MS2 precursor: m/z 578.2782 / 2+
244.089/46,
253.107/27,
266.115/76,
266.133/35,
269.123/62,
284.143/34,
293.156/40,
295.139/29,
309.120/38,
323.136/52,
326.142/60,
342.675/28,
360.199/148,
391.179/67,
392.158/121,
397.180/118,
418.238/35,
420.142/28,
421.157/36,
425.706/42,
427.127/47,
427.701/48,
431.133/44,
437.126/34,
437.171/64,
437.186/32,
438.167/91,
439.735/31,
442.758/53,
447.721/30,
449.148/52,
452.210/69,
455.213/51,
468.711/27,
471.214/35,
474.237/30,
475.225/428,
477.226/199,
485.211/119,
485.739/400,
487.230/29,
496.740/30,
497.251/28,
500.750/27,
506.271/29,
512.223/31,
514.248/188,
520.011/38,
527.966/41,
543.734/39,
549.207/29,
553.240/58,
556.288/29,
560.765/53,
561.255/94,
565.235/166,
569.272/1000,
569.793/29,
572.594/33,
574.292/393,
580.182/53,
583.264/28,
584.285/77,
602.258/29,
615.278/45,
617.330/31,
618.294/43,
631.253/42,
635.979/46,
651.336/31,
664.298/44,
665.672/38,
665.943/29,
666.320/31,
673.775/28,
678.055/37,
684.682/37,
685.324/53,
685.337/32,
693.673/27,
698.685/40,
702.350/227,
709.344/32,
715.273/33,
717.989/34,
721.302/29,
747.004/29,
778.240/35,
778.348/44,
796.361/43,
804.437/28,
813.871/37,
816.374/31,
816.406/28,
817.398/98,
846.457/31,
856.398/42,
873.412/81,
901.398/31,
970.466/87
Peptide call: QGPGNQVDQGR
How sure: 99%
Modifications: none; Monoisotopic mass: 1154.5428 Da; Share of listed intensity explained: 55%; Bonds covered: 7 of 10; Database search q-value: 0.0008; Protein: Seed biotin-containing protein SBP65 (LOC101504303, A0A1S2XET4); Species: Cicer arietinum; Specificity: one end was not made by the enzyme; Order not fixed by the main ion series: G4-N5, Q9-R11
What each peak is:
360.199: y(3)
475.225: y(4)
574.292: y(5)
702.350: y(6)
873.412: y(8)
970.466: y(9)
485.739: y(9)^2
514.248: y(10)^2
796.361: b(8)
556.288: y(5)-18
685.324: y(6)-17
342.675: y(6)-18^2
856.398: y(8)-17
477.226: y(9)-17^2
266.115: b(3)-17
323.136: b(4)-17
437.171: b(5)-17
565.235: b(6)-17
664.298: b(7)-17
778.348: b(8)-18
569.272: p-18^2
269.123: PGN internal
397.180: PGNQ internal

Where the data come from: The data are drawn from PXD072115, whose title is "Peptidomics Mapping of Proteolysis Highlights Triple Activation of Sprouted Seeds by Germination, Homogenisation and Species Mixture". The experiment used timsTOF Pro as its mass spectrometer.